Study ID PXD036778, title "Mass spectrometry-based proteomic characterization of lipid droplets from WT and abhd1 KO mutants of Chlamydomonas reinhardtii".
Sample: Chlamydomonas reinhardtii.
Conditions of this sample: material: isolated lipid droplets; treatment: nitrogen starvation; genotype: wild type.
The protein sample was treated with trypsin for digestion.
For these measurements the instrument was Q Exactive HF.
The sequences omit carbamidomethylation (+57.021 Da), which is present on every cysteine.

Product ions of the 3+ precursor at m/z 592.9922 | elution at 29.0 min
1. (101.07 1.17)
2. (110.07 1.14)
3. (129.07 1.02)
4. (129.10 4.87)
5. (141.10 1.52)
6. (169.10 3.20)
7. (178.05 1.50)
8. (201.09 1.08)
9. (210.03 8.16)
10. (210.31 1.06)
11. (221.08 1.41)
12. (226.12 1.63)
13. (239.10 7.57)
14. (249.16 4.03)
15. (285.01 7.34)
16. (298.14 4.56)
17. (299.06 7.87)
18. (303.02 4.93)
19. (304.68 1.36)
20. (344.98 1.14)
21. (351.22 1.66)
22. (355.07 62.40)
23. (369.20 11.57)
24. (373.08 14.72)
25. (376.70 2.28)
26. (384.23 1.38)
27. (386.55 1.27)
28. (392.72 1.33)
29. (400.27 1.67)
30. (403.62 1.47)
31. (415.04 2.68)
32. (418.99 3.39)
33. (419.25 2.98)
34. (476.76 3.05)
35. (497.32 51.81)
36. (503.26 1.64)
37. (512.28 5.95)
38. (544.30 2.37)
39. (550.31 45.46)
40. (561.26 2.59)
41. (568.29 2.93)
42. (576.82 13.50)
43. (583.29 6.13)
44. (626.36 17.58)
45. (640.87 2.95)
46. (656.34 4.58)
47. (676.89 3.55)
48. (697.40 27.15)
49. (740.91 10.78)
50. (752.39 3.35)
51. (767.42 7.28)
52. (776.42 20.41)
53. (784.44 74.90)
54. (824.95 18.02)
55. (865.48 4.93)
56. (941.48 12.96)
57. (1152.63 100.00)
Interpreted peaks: 400.27 -> y3 +PRK, 497.32 -> y4 +P, 249.16 -> y4++, 626.36 -> y5 +E, 697.40 -> y6 +A, 784.44 -> y7 +S, 392.72 -> y7++, 1152.63 -> y11, 576.82 -> y11++, 640.87 -> y12++ +K, 740.91 -> y14++ +EA, 776.42 -> y15++ +A, 824.95 -> y16++ +P, 550.31 -> y16+++, 129.07 -> b2 +GA, 226.12 -> b3 +P, 129.10 -> y1-H2O, 304.68 -> y5-H2O++, 767.42 -> y7-NH3, 101.07 -> a2, 141.10 -> int(AP-CO), 169.10 -> int(AP), 201.09 -> int(AE), 298.14 -> int(PAE), 351.22 -> int(PPR), 384.23 -> int(AKPS)
Proposed peptides:
* GAPAEAKPSALSAEPPRK (confidence 0.99)
Modifications: none; Elemental formula: C77H129N23O25; Explained intensity: 68%; Bonds covered: 10 of 17; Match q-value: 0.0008; Taxon: Chlamydomonas reinhardtii; Measured neutral mass: 1775.955 Da; Cleavage: one end was not made by the enzyme; Order not shown by the fragments: G1-A2, E5-A6, P8-L11, P16-K18